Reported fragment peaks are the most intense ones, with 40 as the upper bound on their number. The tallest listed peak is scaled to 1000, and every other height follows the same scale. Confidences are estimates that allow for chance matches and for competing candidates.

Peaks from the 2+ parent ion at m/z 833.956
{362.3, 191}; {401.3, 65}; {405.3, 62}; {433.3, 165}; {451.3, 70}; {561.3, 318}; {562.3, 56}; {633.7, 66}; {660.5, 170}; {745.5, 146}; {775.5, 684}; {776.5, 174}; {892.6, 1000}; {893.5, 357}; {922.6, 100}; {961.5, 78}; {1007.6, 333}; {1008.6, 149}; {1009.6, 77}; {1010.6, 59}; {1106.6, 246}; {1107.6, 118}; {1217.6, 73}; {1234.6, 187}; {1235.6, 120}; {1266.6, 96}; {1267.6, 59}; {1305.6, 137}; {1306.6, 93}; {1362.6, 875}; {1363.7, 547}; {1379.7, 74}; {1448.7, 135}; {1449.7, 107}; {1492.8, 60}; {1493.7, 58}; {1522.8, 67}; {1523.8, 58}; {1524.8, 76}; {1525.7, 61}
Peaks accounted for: {"362.3": "b1", "401.3": "y3", "405.3": "a2", "433.3": "b2", "561.3": "b3", "562.3": "b3 13C", "660.5": "b4", "745.5": "y6", "775.5": "b5", "776.5": "b5 13C", "892.6": "y7", "893.5": "y7 13C", "922.6": "b6", "1007.6": "y8", "1008.6": "y8 13C", "1009.6": "b7", "1010.6": "b7 13C", "1106.6": "y9", "1107.6": "y9 13C", "1217.6": "y10-17", "1234.6": "y10", "1235.6": "y10 13C", "1266.6": "b9", "1267.6": "b9 13C", "1305.6": "y11", "1306.6": "y11 13C", "1362.6": "b10-17", "1363.7": "b10-17 13C", "1379.7": "b10", "1492.8": "b11", "1493.7": "b11 13C"}
Best hit: (itraq8)-GAQVDFSQELIR (0.99)
Modifications: an iTRAQ 8-plex tag on the N-terminus
Formula: C66[13C]7H119N20[15N]O23
From protein: Iron-sulfur cluster assembly 2 homolog, mitochondrial (Isca2, A0A8I5ZSL2)
Position in protein: 118-129
Residues the ladder does not order: Q8-E9

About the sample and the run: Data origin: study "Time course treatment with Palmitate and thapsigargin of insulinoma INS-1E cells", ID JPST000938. Sampled organism(s): Rattus rattus. The sample: material: INS-1E insulinoma cells; strain: INS-1E. Proteolysis: trypsin. Instrument: LTQ Orbitrap Velos (fragmentation by CID). The fragment scans are low resolution (about ±0.5 m/z).